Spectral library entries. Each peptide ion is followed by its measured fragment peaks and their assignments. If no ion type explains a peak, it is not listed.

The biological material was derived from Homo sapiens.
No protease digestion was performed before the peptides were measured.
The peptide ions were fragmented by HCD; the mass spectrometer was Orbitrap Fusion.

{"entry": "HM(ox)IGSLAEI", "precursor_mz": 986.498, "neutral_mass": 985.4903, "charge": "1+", "mass_to_charge": [968.491, 922.499, 855.402, 791.404, 726.358, 702.400, 662.363, 655.322, 637.315, 591.325, 542.238, 524.229, 478.241, 455.205, 398.186, 391.209, 334.187, 285.101, 258.145, 240.135, 221.103], "rel": [10.6, 100.0, 26.7, 39.2, 14.7, 9.0, 23.1, 12.7, 16.2, 22.9, 12.5, 11.2, 9.8, 6.3, 13.2, 8.6, 20.6, 48.1, 7.8, 7.8, 55.1], "annotation": ["prec-18", "prec-64", "b8", "b8-64", "b7", "y7", "b7-64", "b6", "b6-18", "b6-64", "b5", "b5-18", "b5-64", "b4", "b3", "b4-64", "b3-64", "b2", "internal-IGS", "internal-IGS-18", "b2-64"]}
Certainty: 99%

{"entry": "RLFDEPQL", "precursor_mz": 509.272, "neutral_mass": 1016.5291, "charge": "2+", "mass_to_charge": [886.444, 858.446, 758.383, 661.331, 643.319, 633.336, 532.289, 515.262, 500.762, 500.269, 443.726, 417.262, 357.214, 340.187, 270.193, 226.119, 132.102, 120.081, 102.055, 101.071, 86.096, 84.044], "rel": [35.5, 6.4, 7.7, 100.0, 6.0, 13.2, 49.9, 7.4, 5.2, 6.5, 21.8, 6.8, 15.0, 17.2, 4.3, 18.8, 32.1, 4.8, 5.0, 4.5, 44.6, 11.1], "annotation": ["b7", "a7", "b6", "b5", "b5-18", "a5", "b4", "b4-17", "prec-17(2+)", "prec-18(2+)", "b7(2+)", "b3", "y3", "y3-17", "b2", "internal-PQ", "y1", "Imm-F", "Imm-E", "Imm-Q", "Imm-L/I", "Imm-E-18"]}
Certainty: 99%